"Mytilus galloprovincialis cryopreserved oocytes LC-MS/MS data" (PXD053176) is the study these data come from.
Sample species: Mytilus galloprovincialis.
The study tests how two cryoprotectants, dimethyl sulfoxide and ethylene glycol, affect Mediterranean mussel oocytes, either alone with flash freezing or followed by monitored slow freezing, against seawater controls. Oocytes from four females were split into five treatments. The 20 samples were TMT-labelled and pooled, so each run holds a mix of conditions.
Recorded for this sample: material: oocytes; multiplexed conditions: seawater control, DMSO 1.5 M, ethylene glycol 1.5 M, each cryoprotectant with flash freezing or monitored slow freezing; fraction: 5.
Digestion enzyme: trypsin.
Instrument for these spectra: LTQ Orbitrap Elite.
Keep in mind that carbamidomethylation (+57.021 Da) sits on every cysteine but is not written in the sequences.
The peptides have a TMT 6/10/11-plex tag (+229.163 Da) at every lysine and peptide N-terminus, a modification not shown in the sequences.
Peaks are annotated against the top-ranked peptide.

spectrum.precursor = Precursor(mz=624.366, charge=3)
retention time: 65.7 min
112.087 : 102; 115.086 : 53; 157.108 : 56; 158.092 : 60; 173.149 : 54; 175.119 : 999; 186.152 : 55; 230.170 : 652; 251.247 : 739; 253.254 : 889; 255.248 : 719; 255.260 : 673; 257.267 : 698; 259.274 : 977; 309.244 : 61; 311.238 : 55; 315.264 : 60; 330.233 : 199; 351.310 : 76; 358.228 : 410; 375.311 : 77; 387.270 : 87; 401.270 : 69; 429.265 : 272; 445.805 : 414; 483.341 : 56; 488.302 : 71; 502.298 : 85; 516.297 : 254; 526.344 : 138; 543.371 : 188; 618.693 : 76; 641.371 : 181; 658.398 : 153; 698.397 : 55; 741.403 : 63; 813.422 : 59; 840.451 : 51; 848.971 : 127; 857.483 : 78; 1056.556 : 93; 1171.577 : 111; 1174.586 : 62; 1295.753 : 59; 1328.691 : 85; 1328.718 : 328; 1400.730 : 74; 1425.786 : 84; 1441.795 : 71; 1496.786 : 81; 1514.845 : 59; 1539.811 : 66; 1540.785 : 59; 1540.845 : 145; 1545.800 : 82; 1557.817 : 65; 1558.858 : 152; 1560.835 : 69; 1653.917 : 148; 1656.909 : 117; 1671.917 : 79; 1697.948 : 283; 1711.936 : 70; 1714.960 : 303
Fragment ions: y1 +R (175.12), y4 +LVR (543.37), y5 +D (658.40), b1 +Q (358.23), b2 +A (429.27), b3 +S (516.30), b5 +PQ (741.40), b8 +KDD (1328.72), b9 +L (1441.80), y1-18 (157.11), y1-17 (158.09), y4-17 (526.34), y5-17 (641.37), y10-17 (1425.79), a1 (330.23), a2 (401.27), a3 (488.30), parent-17^3 (618.69), int(PQKD) (698.40), int(PQKDD) (813.42), imm(R-17) (112.09), intact tag (230.17)
Call: QASPQKDDLVRR 99%
Monoisotopic mass: 1870.0790 Da | Share of listed intensity explained: 35% | Protein match: Vitellogenin (MGAL_10B083961, A0A8B6F3S5) | Residues: 2103-2114 | Taxon: Mytilus galloprovincialis | Residues whose order the peaks leave open: P4-Q5, K6-D7, V10-R11